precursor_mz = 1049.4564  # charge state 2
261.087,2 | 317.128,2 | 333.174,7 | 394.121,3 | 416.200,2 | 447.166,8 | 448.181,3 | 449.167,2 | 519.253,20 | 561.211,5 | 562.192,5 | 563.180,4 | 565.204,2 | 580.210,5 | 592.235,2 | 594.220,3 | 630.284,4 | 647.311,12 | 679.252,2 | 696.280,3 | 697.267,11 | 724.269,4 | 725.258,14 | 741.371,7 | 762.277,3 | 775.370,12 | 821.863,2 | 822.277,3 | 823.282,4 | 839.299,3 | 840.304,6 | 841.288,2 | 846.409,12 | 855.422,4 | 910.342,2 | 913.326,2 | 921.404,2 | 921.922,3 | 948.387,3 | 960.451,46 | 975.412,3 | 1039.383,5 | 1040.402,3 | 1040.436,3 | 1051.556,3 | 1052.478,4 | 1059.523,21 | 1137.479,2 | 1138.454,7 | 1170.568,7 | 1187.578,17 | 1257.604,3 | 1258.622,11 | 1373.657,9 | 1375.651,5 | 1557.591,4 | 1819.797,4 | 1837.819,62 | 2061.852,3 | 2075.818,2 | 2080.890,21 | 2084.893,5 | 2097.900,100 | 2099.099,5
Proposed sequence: MEWNYDAQVNAQQWADK via the M+1 peak
Confidence: low, 50%
Other candidates: MEWN(deam)YDAQVNAQQWADK (low, 40%)
Protein: Cysteine-rich secretory protein 1 (Crisp1, Q03401)
Organism: Mus musculus
Precursor neutral mass: 2096.898 Da (M+1 peak)
Explained peaks, assuming the first:
261.087 → b2
333.174 → y3
447.166 → b3
519.253 → y4
561.211 → b4
630.284 → y5-NH3
647.311 → y5
696.280 → a5
724.269 → b5
775.370 → y6
822.277 → b6-NH3
823.282 → b6-NH3 iso1
839.299 → b6
840.304 → b6 iso1
846.409 → y7
910.342 → b7
960.451 → y8
1040.436 → parent-NH3++
1059.523 → y9
1137.479 → b9
1170.568 → y10-NH3
1187.578 → y10
1258.622 → y11
1373.657 → y12
1819.797 → y15-NH3

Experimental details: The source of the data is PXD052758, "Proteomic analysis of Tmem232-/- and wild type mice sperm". The analysed material came from Mus musculus. The sample: material: sperm from caudal epididymis; time: 8 weeks old; multiplexed genotypes: Tmem232 knockout and wild type. Peptides were generated by digestion with trypsin. Data were collected on timsTOF Pro. Processing: isotope clusters collapsed and converted to charge 1; other peaks left as measured.